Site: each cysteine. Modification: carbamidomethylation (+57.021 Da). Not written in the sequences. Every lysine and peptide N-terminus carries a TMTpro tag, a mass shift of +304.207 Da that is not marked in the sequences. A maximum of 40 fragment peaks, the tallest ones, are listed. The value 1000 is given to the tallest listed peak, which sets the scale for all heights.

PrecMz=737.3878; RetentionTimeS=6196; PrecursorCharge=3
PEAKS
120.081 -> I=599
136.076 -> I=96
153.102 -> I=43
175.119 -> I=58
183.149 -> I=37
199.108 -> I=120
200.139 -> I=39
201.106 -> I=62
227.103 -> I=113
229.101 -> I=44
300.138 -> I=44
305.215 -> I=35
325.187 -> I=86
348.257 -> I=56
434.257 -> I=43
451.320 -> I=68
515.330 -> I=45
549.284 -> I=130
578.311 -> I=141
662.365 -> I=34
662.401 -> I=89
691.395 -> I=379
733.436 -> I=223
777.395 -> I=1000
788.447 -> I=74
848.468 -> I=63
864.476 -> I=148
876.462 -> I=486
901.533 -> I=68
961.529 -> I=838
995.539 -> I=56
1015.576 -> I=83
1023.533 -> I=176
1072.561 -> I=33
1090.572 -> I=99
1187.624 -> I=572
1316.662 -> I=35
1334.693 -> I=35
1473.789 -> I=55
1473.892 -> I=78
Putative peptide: EDLDVFPEPMAFLNLR
Confidence: 99%
Mods: only the fixed ones; Chemical formula: C95[13C]7H157N21[15N]2O29S; Calculated monoisotopic mass: 2209.1414 Da; Precursor error: +0.1 ppm; Backbone bonds with an ion: 13 of 15; Protein's organism: Rattus norvegicus; Stretches of unproven order: L13-L15
Identified fragments:
m/z 175.12: y1
m/z 515.33: y4
m/z 662.40: y5
m/z 733.44: y6
m/z 864.48: y7
m/z 961.53: y8
m/z 1090.57: y9
m/z 1187.62: y10
m/z 1334.69: y11
m/z 434.26: b1
m/z 549.28: b2
m/z 662.37: b3
m/z 777.40: b4
m/z 876.46: b5
m/z 1023.53: b6
m/z 1072.56: y9-H2O
m/z 848.47: a5
m/z 995.54: a6
m/z 199.11: int(PE-CO)
m/z 201.11: int(PM-CO)
m/z 227.10: int(PE)
m/z 229.10: int(PM)
m/z 300.14: int(PMA)
m/z 120.08: imm F
m/z 305.22: cleaved tag

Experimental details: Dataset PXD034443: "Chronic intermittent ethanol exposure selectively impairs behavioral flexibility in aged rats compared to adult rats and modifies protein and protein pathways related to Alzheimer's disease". The sample analysed here came from Rattus norvegicus. Recorded for this sample: material: hippocampus; time: aged (70 weeks old at start); tmt mix: ethanol gavage and water gavage rats; fraction: 3. Cleaved with trypsin. The experiment used Q Exactive HF as its mass spectrometer.